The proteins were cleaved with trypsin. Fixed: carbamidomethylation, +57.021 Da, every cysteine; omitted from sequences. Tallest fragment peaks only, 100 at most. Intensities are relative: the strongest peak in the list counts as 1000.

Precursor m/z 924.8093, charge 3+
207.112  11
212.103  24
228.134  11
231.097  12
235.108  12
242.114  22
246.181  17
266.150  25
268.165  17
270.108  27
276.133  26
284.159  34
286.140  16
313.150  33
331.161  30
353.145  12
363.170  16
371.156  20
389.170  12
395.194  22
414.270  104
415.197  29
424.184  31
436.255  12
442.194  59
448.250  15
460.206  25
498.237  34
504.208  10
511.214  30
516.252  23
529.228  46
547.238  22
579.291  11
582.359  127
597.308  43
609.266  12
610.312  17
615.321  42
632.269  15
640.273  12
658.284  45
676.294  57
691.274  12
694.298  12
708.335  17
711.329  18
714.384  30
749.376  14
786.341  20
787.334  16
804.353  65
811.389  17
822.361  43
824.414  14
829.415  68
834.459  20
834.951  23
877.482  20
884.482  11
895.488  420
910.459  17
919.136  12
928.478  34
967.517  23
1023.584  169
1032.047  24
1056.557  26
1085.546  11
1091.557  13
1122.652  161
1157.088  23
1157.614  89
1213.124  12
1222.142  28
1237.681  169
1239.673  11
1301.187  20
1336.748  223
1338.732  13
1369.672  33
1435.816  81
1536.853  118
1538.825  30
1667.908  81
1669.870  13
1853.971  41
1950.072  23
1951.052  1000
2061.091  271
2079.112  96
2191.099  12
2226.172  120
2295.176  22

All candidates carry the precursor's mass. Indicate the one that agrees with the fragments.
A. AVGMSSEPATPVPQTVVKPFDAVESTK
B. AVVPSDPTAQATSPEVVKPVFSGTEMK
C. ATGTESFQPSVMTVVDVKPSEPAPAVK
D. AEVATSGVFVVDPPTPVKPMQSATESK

Answer: C
Looking at matched b and y ions, we get 2 for A, 1 for B, 21 for C and 1 for D.

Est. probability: 0.99
Fragment annotation:
- 246.18: y2
- 414.27: y4
- 582.36: y6
- 895.49: y9
- 448.25: y9^2
- 1023.58: y10
- 1122.65: y11
- 1237.68: y12
- 1336.75: y13
- 1435.82: y14
- 1536.85: y15
- 1667.91: y16
- 834.46: y16^2
- 1951.05: y19
- 2079.11: y20
- 2226.17: y21
- 331.16: b4
- 460.21: b5
- 547.24: b6
- 694.30: b7
- 822.36: b8
- 877.48: y9-H2O
- 967.52: y19-NH3^2
- 2061.09: y20-H2O
- 2295.18: y22-H2O
- 1213.12: y23-NH3^2
- 212.10: b3-H2O
- 313.15: b4-H2O
- 442.19: b5-H2O
- 529.23: b6-H2O
- 676.29: b7-H2O
- 804.35: b8-H2O
- 919.14: precursor-NH3^3
- 207.11: int SF-CO
- 231.10: int TE
- 235.11: int SF
- 266.15: int PAP
- 268.17: int PAV
- 276.13: int FQ
- 284.16: int PSV
- 395.19: int EPAP
- 436.26: int PAPAV
- 516.25: int PSVMT
- 615.32: int PSVMTV